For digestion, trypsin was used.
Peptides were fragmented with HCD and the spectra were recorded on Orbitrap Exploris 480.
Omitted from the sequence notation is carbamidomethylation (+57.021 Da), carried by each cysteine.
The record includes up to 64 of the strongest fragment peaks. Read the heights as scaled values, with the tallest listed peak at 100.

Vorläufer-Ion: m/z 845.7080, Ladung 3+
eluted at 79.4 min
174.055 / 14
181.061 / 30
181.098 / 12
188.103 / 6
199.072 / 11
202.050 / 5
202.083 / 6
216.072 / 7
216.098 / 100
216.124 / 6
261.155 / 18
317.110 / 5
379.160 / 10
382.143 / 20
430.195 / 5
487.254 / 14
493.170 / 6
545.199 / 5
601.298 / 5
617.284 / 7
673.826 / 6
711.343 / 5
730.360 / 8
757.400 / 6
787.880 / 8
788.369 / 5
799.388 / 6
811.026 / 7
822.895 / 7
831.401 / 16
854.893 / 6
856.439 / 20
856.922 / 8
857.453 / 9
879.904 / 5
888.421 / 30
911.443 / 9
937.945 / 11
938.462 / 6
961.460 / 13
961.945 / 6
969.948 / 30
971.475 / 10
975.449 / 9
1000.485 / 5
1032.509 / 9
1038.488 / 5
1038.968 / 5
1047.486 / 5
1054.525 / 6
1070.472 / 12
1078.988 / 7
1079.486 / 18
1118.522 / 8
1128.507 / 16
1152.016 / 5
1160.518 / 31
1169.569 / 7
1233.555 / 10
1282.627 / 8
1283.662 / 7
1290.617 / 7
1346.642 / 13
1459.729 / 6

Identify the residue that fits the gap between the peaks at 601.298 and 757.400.
Peak-to-peak difference 156.102; matches arginine (R), residue mass 156.101.

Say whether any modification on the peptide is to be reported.
Yes, as follows: dioxidation on W4 and oxidation on M12.

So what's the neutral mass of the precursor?
Result 2534.102 Da; calc: (m/z − 1.00728) × 3.

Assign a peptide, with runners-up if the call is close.
1) SQYW(diox)YNSDILDM(ox)DVRNPENK, 90%

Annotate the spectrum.
a2 = 188.103; b2-NH3 = 199.072; NS internal = 202.083; b2 = 216.098; y2 = 261.155; NSD internal = 317.110; b3 = 379.160; YW(diox) internal = 382.143; NSDI internal = 430.195; y4 = 487.254; y5 = 601.298; y10^2 = 617.284; y11^2 = 673.826; y12^2 = 730.360; y6 = 757.400; y13^2 = 787.880; y14-NH3^2 = 822.895; y14^2 = 831.401; y15-NH3^2 = 879.904; y15^2 = 888.421; y16^2 = 969.948; y9-CH4SO = 1054.525; y17-NH3^2 = 1070.472; y17^2 = 1078.988; y9 = 1118.522; y18-NH3^2 = 1152.016; y18^2 = 1160.518; y10 = 1233.555; y11 = 1346.642; y12 = 1459.729

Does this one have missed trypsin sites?
The peptide has 1, after R15.

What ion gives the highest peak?
The peak at m/z 216.098 comes from b2, that is, the first 2 residues (SQ), charge 1+.

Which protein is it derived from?
Vitellogenin (RvY_01073-1, A0A1D1UL42, Ramazzottius varieornatus), residues 1485 to 1504.

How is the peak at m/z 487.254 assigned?
Assignment for m/z 487.254: y4, i.e. the last 4 residues (PENK), charge 1+.